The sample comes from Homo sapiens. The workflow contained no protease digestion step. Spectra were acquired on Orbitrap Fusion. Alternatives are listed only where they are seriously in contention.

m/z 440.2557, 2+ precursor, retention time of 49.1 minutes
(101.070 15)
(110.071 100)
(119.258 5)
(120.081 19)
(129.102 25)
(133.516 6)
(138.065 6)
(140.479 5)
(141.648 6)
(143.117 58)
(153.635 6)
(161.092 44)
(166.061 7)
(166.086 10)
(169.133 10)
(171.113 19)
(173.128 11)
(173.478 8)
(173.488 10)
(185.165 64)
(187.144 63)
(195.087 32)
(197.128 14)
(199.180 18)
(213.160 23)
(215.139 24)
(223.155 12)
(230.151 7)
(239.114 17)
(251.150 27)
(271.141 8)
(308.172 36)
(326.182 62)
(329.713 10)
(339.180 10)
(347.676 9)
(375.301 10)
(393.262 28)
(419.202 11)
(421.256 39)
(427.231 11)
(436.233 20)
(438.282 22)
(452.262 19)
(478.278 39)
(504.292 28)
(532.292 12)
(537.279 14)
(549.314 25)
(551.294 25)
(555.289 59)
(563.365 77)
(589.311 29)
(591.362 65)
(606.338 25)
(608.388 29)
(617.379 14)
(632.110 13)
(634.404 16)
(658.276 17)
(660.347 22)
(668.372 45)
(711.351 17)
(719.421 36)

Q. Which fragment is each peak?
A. 161.092 = y2, 171.113 = b2, 421.256 = b4, 478.278 = b5, 591.362 = b6, 719.421 = b7, 271.141 = y3-H2O, 143.117 = a2, 393.262 = a4, 563.365 = a6, 308.172 = int LHG, 436.233 = int HGLQ, 101.070 = Imm-Q, 110.071 = Imm-H

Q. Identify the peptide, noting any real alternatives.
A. GLLHGLQAA
Confidence: 0.95

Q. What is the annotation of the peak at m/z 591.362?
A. The signal at m/z 591.362 is annotated b6: the first 6 residues (GLLHGL), charge 1+.